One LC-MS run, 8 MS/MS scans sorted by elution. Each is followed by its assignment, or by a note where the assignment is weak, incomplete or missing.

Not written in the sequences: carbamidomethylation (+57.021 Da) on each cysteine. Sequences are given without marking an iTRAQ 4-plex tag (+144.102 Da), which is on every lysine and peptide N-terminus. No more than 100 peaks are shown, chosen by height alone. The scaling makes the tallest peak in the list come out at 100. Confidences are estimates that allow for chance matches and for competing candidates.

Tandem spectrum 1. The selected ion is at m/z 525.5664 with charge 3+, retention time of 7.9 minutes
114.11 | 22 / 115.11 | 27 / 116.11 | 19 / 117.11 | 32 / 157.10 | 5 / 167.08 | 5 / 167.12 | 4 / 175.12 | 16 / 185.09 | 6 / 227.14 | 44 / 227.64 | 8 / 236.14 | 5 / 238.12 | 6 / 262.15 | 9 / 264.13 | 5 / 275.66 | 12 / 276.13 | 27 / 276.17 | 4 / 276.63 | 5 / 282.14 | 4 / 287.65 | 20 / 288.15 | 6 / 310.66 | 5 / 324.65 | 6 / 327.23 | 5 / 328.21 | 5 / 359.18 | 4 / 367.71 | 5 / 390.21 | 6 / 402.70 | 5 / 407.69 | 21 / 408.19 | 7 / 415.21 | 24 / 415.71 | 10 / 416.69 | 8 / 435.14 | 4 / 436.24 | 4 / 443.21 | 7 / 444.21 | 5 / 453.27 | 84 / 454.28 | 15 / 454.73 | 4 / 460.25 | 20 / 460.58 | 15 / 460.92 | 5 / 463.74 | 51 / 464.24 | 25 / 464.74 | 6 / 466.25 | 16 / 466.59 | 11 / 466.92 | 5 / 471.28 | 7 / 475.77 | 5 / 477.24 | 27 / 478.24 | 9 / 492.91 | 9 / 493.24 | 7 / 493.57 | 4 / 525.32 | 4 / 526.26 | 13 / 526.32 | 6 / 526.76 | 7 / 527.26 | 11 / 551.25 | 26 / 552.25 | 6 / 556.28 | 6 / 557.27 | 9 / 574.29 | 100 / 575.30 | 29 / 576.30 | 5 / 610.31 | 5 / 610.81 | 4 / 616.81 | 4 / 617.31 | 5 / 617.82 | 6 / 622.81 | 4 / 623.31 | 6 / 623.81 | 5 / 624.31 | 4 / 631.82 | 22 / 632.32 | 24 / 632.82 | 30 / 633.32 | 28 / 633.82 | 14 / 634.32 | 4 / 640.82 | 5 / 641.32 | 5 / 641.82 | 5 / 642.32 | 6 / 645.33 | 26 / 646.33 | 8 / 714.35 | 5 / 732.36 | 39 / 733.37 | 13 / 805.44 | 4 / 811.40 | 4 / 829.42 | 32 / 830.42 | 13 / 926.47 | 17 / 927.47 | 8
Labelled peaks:
| m/z | ion |
|---|---|
| 114.11 | reporter |
| 115.11 | reporter |
| 116.11 | reporter |
| 117.11 | reporter |
| 157.10 | internal PS-CO |
| 167.08 | internal PS-H2O |
| 175.12 | y1 |
| 185.09 | internal PS |
| 262.15 | y2 |
| 264.13 | internal PPS-H2O |
| 276.13 | b3-H3PO4²⁺ |
| 276.63 | b3-H3PO4²⁺ 13C |
| 282.14 | internal PPS |
| 287.65 | y5²⁺ |
| 288.15 | y5²⁺ 13C |
| 324.65 | b4-H3PO4²⁺ |
| 390.21 | y3 |
| 415.21 | y8²⁺ |
| 415.71 | y8²⁺ 13C |
| 416.69 | b6-H3PO4²⁺ |
| 454.73 | y9-H2O²⁺ |
| 463.74 | y9²⁺ |
| 464.24 | y9²⁺ 13C |
| 464.74 | y9²⁺ 13C2 |
| 477.24 | y4 |
| 478.24 | y4 13C |
| 492.91 | p-H3PO4³⁺ |
| 493.24 | p-H3PO4³⁺ 13C |
| 493.57 | p-H3PO4³⁺ 13C2 |
| 551.25 | b3-H3PO4 |
| 552.25 | b3-H3PO4 13C |
| 556.28 | y5-H2O |
| 557.27 | y5-NH3 |
| 574.29 | y5 |
| 575.30 | y5 13C |
| 576.30 | y5 13C2 |
| 645.33 | y6 |
| 646.33 | y6 13C |
| 714.35 | y7-H2O |
| 732.36 | y7 |
| 733.37 | y7 13C |
| 811.40 | y8-H2O |
| 829.42 | y8 |
| 830.42 | y8 13C |
| 926.47 | y9 |
| 927.47 | y9 13C |
Rank 1: S[Phospho]RT[Phospho]PPSAPSQSR
Confidence: very high, 99%
Molecular formula: C55[13C]3H101N20[15N]O26P2 | Mass error: +0.1 ppm | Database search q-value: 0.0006 | Taxon: Homo sapiens

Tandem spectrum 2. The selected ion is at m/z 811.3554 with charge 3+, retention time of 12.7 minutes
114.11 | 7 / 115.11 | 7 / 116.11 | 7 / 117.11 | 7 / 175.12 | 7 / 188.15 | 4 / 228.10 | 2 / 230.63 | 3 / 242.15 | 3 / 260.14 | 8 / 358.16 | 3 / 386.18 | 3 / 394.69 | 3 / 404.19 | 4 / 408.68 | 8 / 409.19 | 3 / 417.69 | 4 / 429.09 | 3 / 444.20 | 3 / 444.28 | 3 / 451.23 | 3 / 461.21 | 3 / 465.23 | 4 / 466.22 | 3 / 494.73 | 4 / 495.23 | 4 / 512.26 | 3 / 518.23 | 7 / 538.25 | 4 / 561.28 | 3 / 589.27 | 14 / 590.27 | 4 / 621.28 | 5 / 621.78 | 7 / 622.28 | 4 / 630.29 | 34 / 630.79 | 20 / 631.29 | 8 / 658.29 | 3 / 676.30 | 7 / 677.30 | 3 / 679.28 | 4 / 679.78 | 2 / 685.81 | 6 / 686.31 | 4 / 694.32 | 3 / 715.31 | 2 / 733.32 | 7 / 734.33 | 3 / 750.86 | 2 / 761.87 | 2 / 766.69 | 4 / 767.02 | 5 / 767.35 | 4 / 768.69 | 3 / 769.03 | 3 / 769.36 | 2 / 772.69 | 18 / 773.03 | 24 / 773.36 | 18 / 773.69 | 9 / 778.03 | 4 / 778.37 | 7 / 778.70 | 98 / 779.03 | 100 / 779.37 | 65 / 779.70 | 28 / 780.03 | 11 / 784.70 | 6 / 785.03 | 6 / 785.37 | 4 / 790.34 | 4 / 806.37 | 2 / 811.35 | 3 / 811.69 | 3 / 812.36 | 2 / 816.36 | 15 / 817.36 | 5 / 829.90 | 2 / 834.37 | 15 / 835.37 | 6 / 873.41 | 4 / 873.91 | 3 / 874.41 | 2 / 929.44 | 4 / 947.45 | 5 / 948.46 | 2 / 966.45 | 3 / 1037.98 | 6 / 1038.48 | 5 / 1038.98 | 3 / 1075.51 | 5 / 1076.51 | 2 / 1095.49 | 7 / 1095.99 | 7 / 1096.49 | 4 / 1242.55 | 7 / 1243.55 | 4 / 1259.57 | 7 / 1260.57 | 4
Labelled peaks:
| m/z | ion |
|---|---|
| 114.11 | reporter |
| 115.11 | reporter |
| 116.11 | reporter |
| 117.11 | reporter |
| 175.12 | y1 |
| 230.63 | y3²⁺ |
| 242.15 | internal LQ |
| 260.14 | b1 |
| 386.18 | b3-H2O |
| 404.19 | b3 |
| 461.21 | b4 |
| 466.22 | y9-H3PO4²⁺ |
| 494.73 | y10-H3PO4²⁺ |
| 495.23 | y10-H3PO4²⁺ 13C |
| 518.23 | b5 |
| 538.25 | y11-H3PO4²⁺ |
| 561.28 | a6 |
| 589.27 | b6 |
| 590.27 | b6 13C |
| 630.29 | y13-H3PO4²⁺ |
| 630.79 | y13-H3PO4²⁺ 13C |
| 631.29 | y13-H3PO4²⁺ 13C2 |
| 658.29 | b7-H2O |
| 676.30 | b7 |
| 677.30 | b7 13C |
| 679.28 | y13²⁺ |
| 679.78 | y13²⁺ 13C |
| 694.32 | y14-H3PO4²⁺ |
| 715.31 | b8-H2O |
| 733.32 | b8 |
| 734.33 | b8 13C |
| 750.86 | y15-H3PO4²⁺ |
| 778.70 | p-H3PO4³⁺ |
| 779.03 | p-H3PO4³⁺ 13C |
| 779.37 | p-H3PO4³⁺ 13C2 |
| 779.70 | p-H3PO4³⁺ 13C3 |
| 806.37 | a9 |
| 811.35 | p³⁺ |
| 811.69 | p³⁺ 13C |
| 816.36 | b9-H2O |
| 817.36 | b9-H2O 13C |
| 829.90 | y17-H3PO4²⁺ |
| 834.37 | b9 |
| 835.37 | b9 13C |
| 873.41 | y18-H3PO4²⁺ |
| 873.91 | y18-H3PO4²⁺ 13C |
| 874.41 | y18-H3PO4²⁺ 13C2 |
| 929.44 | b10-H2O |
| 947.45 | b10 |
| 948.46 | b10 13C |
| 1037.98 | y23-H3PO4²⁺ |
| 1038.48 | y23-H3PO4²⁺ 13C |
| 1038.98 | y23-H3PO4²⁺ 13C2 |
| 1075.51 | b11 |
| 1076.51 | b11 13C |
| 1259.57 | y13-H3PO4 |
| 1260.57 | y13-H3PO4 13C |
Rank 1: DGSGGASGTLQPSSGGGSSNS[Phospho]RER
Confidence: moderate, 80%
Competing matches: DGSGGASGTLQPSSGGGSS[Phospho]NSRER [very low, 15%]; DGSGGASGTLQPSSGGGS[Phospho]SNSRER [very low, 5%]
Positional isomers that this scan does not fully resolve.
Taxon: Homo sapiens

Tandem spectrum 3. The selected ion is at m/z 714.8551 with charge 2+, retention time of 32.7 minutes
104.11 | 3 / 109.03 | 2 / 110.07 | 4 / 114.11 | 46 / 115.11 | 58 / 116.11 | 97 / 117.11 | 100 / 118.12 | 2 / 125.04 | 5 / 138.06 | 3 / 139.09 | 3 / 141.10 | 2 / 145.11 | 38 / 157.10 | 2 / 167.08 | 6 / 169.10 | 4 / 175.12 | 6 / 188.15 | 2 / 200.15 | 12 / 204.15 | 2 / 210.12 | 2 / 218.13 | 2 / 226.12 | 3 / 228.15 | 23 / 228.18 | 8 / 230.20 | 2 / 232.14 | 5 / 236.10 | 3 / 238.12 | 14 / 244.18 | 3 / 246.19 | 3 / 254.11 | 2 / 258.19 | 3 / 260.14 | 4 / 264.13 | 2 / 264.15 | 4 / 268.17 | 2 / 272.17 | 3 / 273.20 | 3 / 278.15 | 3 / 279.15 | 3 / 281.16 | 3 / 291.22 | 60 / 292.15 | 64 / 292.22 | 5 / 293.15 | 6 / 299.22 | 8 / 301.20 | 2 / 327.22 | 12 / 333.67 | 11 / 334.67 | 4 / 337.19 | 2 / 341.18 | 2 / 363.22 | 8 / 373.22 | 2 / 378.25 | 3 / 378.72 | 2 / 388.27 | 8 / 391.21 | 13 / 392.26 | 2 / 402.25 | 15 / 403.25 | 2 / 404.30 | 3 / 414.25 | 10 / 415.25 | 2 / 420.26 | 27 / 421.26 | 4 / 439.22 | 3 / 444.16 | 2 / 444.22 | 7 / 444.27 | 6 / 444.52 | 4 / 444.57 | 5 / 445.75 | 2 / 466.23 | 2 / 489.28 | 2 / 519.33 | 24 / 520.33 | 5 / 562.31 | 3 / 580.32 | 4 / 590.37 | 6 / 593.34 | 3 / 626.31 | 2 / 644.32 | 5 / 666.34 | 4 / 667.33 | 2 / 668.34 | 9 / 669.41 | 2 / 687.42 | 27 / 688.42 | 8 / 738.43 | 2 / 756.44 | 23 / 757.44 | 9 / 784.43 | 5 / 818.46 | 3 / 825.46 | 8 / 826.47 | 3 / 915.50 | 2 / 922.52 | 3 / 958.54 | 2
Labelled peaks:
| m/z | ion |
|---|---|
| 114.11 | reporter |
| 115.11 | reporter |
| 116.11 | reporter |
| 117.11 | reporter |
| 118.12 | reporter 13C |
| 141.10 | internal PA-CO |
| 145.11 | cleaved tag |
| 169.10 | internal PA |
| 264.15 | a1 |
| 268.17 | internal PAV |
| 273.20 | y1-H2O |
| 291.22 | y1 |
| 292.15 | b1 |
| 292.22 | y1 13C |
| 293.15 | b1 13C |
| 327.22 | b2-CH4SO |
| 363.22 | a2 |
| 378.72 | y6-H3PO4²⁺ |
| 391.21 | b2 |
| 402.25 | y2-H2O |
| 403.25 | y2-H2O 13C |
| 420.26 | y2 |
| 421.26 | y2 13C |
| 519.33 | y3 |
| 520.33 | y3 13C |
| 590.37 | y4 |
| 644.32 | b5-H3PO4 |
| 669.41 | y5-H2O |
| 687.42 | y5 |
| 688.42 | y5 13C |
| 756.44 | y6-H3PO4 |
| 757.44 | y6-H3PO4 13C |
Rank 1: M[Oxidation]VPSS[Phospho]PAVEK
Confidence: high, 95%
Molecular formula: C53[13C]6H102N13[15N]2O21PS | Mass error: -1.3 ppm | Taxon: Homo sapiens

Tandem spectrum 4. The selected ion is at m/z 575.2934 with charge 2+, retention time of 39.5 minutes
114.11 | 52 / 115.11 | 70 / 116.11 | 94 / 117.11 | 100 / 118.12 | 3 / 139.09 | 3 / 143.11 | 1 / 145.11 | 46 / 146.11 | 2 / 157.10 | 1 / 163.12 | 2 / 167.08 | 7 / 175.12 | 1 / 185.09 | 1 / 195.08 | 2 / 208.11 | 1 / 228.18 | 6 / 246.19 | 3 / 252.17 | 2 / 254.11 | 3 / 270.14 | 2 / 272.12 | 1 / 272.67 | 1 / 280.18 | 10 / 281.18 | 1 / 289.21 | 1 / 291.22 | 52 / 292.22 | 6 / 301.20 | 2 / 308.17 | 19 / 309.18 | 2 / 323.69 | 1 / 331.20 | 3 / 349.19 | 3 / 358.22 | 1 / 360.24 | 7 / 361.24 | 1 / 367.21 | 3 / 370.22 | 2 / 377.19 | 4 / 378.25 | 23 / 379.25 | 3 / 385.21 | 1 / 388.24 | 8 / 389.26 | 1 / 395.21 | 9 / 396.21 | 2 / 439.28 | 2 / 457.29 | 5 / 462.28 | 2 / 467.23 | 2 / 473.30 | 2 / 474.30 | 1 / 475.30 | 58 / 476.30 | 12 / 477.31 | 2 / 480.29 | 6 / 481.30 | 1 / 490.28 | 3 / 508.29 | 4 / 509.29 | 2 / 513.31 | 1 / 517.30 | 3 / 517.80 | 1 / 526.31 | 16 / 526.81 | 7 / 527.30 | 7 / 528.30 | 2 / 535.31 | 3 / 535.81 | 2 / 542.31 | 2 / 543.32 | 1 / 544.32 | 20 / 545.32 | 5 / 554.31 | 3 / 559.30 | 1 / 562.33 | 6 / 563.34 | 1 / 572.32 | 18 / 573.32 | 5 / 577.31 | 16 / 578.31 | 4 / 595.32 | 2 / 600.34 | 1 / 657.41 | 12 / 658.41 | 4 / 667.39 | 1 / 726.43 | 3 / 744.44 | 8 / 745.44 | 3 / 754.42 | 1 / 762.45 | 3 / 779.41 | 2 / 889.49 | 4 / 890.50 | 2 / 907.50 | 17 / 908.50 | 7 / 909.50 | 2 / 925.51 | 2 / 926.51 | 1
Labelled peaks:
| m/z | ion |
|---|---|
| 114.11 | reporter |
| 115.11 | reporter |
| 116.11 | reporter |
| 117.11 | reporter |
| 118.12 | reporter 13C |
| 145.11 | cleaved tag |
| 146.11 | cleaved tag 13C |
| 157.10 | internal PS-CO |
| 167.08 | internal PS-H2O |
| 185.09 | internal PS |
| 272.67 | y4-H3PO4²⁺ |
| 280.18 | a1 |
| 281.18 | a1 13C |
| 291.22 | y1 |
| 292.22 | y1 13C |
| 308.17 | b1 |
| 309.18 | b1 13C |
| 360.24 | y2-H2O |
| 361.24 | y2-H2O 13C |
| 367.21 | a2 |
| 377.19 | b2-H2O |
| 378.25 | y2 |
| 379.25 | y2 13C |
| 395.21 | b2 |
| 396.21 | b2 13C |
| 457.29 | y3-H2O |
| 475.30 | y3 |
| 476.30 | y3 13C |
| 477.31 | y3 13C2 |
| 480.29 | a3 |
| 481.30 | a3 13C |
| 490.28 | b3-H2O |
| 508.29 | b3 |
| 526.31 | p-H3PO4²⁺ |
| 526.81 | p-H3PO4²⁺ 13C |
| 544.32 | y4-H3PO4 |
| 545.32 | y4-H3PO4 13C |
| 577.31 | b4-H3PO4 |
| 578.31 | b4-H3PO4 13C |
| 657.41 | y5-H3PO4 |
| 658.41 | y5-H3PO4 13C |
| 744.44 | y6-H3PO4 |
| 745.44 | y6-H3PO4 13C |
Rank 1: YSLS[Phospho]PSK
Confidence: very high, 99%
Molecular formula: C43[13C]6H81N10[15N]2O17P | Mass error: +0.0 ppm

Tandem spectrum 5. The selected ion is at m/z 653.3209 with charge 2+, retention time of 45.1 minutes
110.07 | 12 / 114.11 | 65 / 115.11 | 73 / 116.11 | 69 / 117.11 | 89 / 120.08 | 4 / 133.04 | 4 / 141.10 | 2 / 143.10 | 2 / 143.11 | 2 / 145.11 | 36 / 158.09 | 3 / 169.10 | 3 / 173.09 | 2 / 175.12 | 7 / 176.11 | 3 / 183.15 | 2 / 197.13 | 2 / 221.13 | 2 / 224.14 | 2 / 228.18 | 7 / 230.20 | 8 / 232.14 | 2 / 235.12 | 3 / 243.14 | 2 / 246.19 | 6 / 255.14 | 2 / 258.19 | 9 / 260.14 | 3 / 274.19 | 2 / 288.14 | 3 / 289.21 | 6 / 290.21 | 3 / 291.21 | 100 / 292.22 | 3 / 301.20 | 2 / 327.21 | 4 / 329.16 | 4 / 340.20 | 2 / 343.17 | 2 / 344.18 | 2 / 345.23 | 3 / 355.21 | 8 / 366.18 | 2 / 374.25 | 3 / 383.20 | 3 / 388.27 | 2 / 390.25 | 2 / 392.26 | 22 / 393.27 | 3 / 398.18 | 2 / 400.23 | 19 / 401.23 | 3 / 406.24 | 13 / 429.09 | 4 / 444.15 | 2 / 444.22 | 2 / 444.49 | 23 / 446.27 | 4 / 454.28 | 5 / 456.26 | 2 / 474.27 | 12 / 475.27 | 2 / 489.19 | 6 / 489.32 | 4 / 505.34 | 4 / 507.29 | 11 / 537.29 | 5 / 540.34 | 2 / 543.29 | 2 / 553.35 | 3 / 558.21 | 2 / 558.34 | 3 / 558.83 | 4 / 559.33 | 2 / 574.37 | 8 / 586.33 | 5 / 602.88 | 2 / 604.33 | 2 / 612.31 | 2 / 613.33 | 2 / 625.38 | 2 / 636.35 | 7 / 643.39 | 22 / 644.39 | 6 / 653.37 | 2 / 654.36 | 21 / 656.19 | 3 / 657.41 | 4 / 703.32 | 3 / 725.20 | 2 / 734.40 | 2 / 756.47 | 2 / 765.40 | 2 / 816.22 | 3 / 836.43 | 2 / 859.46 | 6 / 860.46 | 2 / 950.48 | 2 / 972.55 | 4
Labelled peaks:
| m/z | ion |
|---|---|
| 114.11 | reporter |
| 115.11 | reporter |
| 116.11 | reporter |
| 117.11 | reporter |
| 133.04 | C(cam) immonium |
| 145.11 | cleaved tag |
| 230.20 | a1 |
| 258.19 | b1 |
| 274.19 | y1-NH3 |
| 291.21 | y1 |
| 292.22 | y1 13C |
| 327.21 | b2-H2O |
| 345.23 | b2 |
| 374.25 | y2-H2O |
| 392.26 | y2 |
| 393.27 | y2 13C |
| 446.27 | a3 |
| 456.26 | b3-H2O |
| 474.27 | b3 |
| 475.27 | b3 13C |
| 505.34 | y3 |
| 574.37 | y4-H3PO4 |
| 604.33 | p-H3PO4²⁺ |
| 703.32 | b5-H3PO4 |
| 734.40 | y5-H3PO4 |
| 950.48 | y7-H3PO4 |
Rank 1: LSECS[Phospho]LTK
Confidence: very high, 99%
Molecular formula: C46[13C]6H93N12[15N]2O20PS | Mass error: -1.4 ppm | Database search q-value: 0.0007 | Taxon: Homo sapiens

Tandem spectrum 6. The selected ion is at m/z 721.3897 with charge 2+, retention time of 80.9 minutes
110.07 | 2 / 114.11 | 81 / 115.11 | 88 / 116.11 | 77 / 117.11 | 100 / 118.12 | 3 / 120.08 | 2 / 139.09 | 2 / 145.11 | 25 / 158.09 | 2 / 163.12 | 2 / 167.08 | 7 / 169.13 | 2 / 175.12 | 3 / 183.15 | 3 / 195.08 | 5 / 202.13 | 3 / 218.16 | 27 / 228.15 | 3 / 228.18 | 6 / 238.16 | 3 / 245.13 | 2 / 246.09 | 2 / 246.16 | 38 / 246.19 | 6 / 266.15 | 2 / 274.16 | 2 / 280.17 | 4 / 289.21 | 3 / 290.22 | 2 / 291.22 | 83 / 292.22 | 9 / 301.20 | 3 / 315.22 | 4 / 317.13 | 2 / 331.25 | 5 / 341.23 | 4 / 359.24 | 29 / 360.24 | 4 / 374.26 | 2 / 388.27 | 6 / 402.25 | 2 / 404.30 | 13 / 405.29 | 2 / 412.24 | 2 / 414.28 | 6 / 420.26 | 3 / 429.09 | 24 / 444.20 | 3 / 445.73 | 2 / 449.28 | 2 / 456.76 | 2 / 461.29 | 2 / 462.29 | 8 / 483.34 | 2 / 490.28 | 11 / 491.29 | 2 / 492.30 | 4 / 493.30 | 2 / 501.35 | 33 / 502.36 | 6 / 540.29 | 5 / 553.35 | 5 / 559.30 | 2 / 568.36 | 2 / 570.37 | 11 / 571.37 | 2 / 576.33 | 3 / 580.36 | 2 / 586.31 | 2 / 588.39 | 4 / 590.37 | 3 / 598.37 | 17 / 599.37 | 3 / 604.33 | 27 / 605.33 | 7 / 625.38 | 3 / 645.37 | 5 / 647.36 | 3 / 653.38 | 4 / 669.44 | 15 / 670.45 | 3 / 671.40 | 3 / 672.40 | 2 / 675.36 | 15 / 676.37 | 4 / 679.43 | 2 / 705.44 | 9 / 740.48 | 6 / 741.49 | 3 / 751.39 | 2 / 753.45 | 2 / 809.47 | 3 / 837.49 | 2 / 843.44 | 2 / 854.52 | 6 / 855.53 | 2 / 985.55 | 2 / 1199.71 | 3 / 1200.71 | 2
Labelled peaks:
| m/z | ion |
|---|---|
| 114.11 | reporter |
| 115.11 | reporter |
| 116.11 | reporter |
| 117.11 | reporter |
| 118.12 | reporter 13C |
| 218.16 | a1 |
| 245.13 | internal LM |
| 246.09 | internal MN |
| 246.16 | b1 |
| 291.22 | y1 |
| 292.22 | y1 13C |
| 331.25 | a2 |
| 341.23 | b2-H2O |
| 359.24 | b2 |
| 360.24 | b2 13C |
| 404.30 | y2 |
| 462.29 | a3 |
| 483.34 | y3-H2O |
| 490.28 | b3 |
| 491.29 | b3 13C |
| 501.35 | y3 |
| 502.36 | y3 13C |
| 570.37 | y4-H3PO4 |
| 571.37 | y4-H3PO4 13C |
| 576.33 | a4 |
| 586.31 | b4-H2O |
| 604.33 | b4 |
| 605.33 | b4 13C |
| 647.36 | a5 |
| 669.44 | y5-H3PO4 |
| 670.45 | y5-H3PO4 13C |
| 675.36 | b5 |
| 676.37 | b5 13C |
| 740.48 | y6-H3PO4 |
| 741.49 | y6-H3PO4 13C |
| 854.52 | y7-H3PO4 |
| 855.53 | y7-H3PO4 13C |
Rank 1: TLMNAVS[Phospho]PLK
Confidence: very high, 99%
Molecular formula: C55[13C]6H109N14[15N]2O19PS | Mass error: -0.5 ppm | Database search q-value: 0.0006 | Taxon: Homo sapiens

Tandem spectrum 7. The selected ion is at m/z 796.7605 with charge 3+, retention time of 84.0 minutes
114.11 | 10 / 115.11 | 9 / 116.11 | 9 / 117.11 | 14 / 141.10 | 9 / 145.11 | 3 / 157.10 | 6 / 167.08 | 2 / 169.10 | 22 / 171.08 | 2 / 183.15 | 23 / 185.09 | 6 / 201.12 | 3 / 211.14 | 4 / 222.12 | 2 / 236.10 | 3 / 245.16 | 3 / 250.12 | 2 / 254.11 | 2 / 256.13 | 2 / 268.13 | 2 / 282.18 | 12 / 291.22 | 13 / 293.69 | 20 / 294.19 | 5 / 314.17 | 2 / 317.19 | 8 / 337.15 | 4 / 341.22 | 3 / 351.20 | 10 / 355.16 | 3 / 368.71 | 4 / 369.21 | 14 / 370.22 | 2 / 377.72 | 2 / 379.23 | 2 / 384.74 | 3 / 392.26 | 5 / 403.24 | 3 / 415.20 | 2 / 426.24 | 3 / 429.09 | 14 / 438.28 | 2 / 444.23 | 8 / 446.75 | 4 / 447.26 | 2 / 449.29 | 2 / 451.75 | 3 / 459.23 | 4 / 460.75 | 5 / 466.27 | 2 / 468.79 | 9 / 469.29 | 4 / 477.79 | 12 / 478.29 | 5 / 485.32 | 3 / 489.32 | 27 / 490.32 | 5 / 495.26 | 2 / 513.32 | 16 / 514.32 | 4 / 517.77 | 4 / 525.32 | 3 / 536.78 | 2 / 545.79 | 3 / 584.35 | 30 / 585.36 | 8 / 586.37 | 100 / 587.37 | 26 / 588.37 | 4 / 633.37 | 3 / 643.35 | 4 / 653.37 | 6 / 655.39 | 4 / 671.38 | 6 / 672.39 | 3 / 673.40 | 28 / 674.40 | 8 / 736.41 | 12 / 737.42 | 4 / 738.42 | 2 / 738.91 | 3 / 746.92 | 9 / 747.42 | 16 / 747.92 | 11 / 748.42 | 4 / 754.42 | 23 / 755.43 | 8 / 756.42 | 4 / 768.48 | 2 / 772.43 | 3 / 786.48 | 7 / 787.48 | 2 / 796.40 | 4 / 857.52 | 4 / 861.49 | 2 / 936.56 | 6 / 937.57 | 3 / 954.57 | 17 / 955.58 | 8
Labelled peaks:
| m/z | ion |
|---|---|
| 114.11 | reporter |
| 115.11 | reporter |
| 116.11 | reporter |
| 117.11 | reporter |
| 141.10 | internal AP-CO |
| 145.11 | cleaved tag |
| 157.10 | internal PS-CO |
| 167.08 | internal PS-H2O |
| 169.10 | internal AP |
| 183.15 | internal PI-CO |
| 185.09 | internal PS |
| 201.12 | internal LS |
| 211.14 | internal PI |
| 245.16 | y3²⁺ |
| 282.18 | internal IPA |
| 291.22 | y1 |
| 293.69 | y4²⁺ |
| 294.19 | y4²⁺ 13C |
| 317.19 | b2 |
| 369.21 | internal PALS |
| 370.22 | internal PALS 13C |
| 384.74 | y6-H2O²⁺ |
| 392.26 | y2 |
| 466.27 | internal PALSP |
| 468.79 | y8-H2O²⁺ |
| 469.29 | y8-H2O²⁺ 13C |
| 477.79 | y8²⁺ |
| 478.29 | y8²⁺ 13C |
| 485.32 | a4 |
| 489.32 | y3 |
| 490.32 | y3 13C |
| 513.32 | b4 |
| 514.32 | b4 13C |
| 584.35 | b5 |
| 585.36 | b5 13C |
| 586.37 | y4 |
| 587.37 | y4 13C |
| 588.37 | y4 13C2 |
| 653.37 | b6-H2O |
| 655.39 | y5-H2O |
| 671.38 | b6 |
| 672.39 | b6 13C |
| 673.40 | y5 |
| 674.40 | y5 13C |
| 754.42 | b7-H3PO4 |
| 755.43 | b7-H3PO4 13C |
| 756.42 | b7-H3PO4 13C2 |
| 768.48 | y6-H2O |
| 786.48 | y6 |
| 787.48 | y6 13C |
| 857.52 | y7 |
| 936.56 | y8-H2O |
| 937.57 | y8-H2O 13C |
| 954.57 | y8 |
| 955.58 | y8 13C |
Rank 1: TAPVAST[Phospho]PSSTPIPALSPPTK
Confidence: moderate, 70%
Competing matches: TAPVASTPSST[Phospho]PIPALSPPTK [very low, 15%]; TAPVASTPS[Phospho]STPIPALSPPTK [very low, 10%]
Positional isomers that this scan does not fully resolve.
Taxon: Homo sapiens

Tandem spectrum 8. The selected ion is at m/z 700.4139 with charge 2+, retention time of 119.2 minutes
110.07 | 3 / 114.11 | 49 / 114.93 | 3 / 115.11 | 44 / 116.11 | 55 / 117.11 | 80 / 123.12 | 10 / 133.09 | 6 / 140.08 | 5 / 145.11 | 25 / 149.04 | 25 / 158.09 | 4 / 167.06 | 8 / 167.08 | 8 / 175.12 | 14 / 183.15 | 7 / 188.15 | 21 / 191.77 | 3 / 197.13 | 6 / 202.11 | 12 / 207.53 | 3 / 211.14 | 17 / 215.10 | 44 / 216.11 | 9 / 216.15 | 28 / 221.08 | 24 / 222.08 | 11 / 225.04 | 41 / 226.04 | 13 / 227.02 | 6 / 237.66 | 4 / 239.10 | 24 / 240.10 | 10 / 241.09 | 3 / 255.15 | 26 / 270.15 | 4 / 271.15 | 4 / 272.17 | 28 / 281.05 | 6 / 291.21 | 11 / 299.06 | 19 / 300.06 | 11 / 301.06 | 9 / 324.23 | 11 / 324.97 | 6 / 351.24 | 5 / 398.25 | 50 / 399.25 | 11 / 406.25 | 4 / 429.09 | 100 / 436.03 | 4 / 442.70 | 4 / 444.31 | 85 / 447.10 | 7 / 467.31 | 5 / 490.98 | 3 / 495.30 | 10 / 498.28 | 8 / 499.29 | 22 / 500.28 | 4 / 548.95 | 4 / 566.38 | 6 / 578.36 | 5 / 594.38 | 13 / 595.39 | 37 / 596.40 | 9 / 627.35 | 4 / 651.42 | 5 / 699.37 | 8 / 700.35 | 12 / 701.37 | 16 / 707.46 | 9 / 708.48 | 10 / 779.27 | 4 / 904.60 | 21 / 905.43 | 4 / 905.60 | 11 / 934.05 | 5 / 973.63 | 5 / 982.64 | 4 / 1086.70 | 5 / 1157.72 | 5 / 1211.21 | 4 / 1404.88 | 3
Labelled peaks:
| m/z | ion |
|---|---|
| 114.11 | reporter |
| 115.11 | reporter |
| 116.11 | reporter |
| 117.11 | reporter |
| 145.11 | cleaved tag |
| 158.09 | y1-NH3 |
| 175.12 | y1 |
| 188.15 | a1 |
| 216.15 | b1 |
| 255.15 | y2-NH3 |
| 272.17 | y2 |
| 324.23 | internal IPL |
| 398.25 | b3-H3PO4 |
| 399.25 | b3-H3PO4 13C |
| 495.30 | b4-H3PO4 |
| 578.36 | y5-NH3 |
| 594.38 | b5-H3PO4 |
| 595.39 | y5 |
| 596.40 | y5 13C |
| 707.46 | b6-H3PO4 |
| 708.48 | y6 |
| 904.60 | y8 |
| 905.60 | y8 13C |
| 973.63 | y9-H3PO4 |
| 1086.70 | y10-H3PO4 |
Rank 1: ALS[Phospho]PVIPLIPR
Confidence: very high, 99%
Molecular formula: C60[13C]3H111N15[15N]O17P | Mass error: +0.8 ppm | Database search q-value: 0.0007 | Taxon: Homo sapiens

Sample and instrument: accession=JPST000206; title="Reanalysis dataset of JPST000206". Taxonomy: Homo sapiens. IMAC phosphopeptide enrichment, iTRAQ labelling (metastatic 116/117, parent 114/115), SCX fractionation, reversed-phase LC-MS/MS on LTQ Orbitrap Velos with HCD or CID fragmentation. Recorded for this sample: strain: HCT116; material: cells; extract: IMAC phosphopeptide enrichment; itraq mix: metastatic clone (116, 117) and non-metastatic parent clone (114, 115). Protease: trypsin. The experiment used LTQ Orbitrap Velos as its mass spectrometer.